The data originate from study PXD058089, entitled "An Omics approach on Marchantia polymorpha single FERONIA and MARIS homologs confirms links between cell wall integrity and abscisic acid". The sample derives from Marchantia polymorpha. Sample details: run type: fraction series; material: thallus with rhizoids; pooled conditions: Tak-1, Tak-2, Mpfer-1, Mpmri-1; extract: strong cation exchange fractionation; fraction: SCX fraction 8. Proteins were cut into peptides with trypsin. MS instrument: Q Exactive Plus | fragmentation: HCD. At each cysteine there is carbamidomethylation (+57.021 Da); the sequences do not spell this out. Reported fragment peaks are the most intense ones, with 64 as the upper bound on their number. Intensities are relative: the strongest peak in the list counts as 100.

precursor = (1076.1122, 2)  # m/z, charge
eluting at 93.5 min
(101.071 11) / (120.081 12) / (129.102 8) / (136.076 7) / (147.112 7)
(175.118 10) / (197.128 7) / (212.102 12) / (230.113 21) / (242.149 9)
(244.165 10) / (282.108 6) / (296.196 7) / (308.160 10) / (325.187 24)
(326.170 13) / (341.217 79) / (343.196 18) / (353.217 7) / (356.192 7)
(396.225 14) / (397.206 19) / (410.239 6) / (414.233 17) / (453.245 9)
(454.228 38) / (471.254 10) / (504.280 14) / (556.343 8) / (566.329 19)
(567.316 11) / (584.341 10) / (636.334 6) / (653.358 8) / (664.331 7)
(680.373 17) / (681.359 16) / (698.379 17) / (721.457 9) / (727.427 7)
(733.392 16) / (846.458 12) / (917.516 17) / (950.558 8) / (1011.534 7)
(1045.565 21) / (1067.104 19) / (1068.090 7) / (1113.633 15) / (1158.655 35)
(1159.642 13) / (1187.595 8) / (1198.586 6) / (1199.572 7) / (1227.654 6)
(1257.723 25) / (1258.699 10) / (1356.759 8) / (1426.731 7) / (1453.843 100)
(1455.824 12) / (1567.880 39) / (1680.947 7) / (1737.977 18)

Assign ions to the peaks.
147.112  y1 +K
244.165  y2 +P
341.217  y3 +P
504.280  y4 +Y
733.392  y6 +TQ
846.458  y7 +L
917.516  y8 +A
1045.565  y9 +Q
1158.655  y10 +I
1257.723  y11 +V
1453.843  y13 +PV
727.427  y13²⁺
1567.880  y14 +N
1680.947  y15 +L
1737.977  y16 +G
230.113  b2 +QT
343.196  b3 +L
414.233  b4 +A
471.254  b5 +G
584.341  b6 +L
698.379  b7 +N
129.102  y1-H2O
212.102  b2-H2O
325.187  b3-H2O
326.170  b3-NH3
396.225  b4-H2O
397.206  b4-NH3
453.245  b5-H2O
454.228  b5-NH3
566.329  b6-H2O
567.316  b6-NH3
680.373  b7-H2O
681.359  b7-NH3
101.071  a1
556.343  a6
1067.104  parent-H2O²⁺
197.128  PV internal
242.149  IQ internal
296.196  PVV internal
356.192  AGLN internal
410.239  NPVV internal
136.076  immonium Y

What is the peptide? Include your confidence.
QTLAGLNPVVIQALTQYPPK
Match confidence: very high
Other possibilities: n/a

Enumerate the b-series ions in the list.
b2, b3, b4, b5, b6 and b7.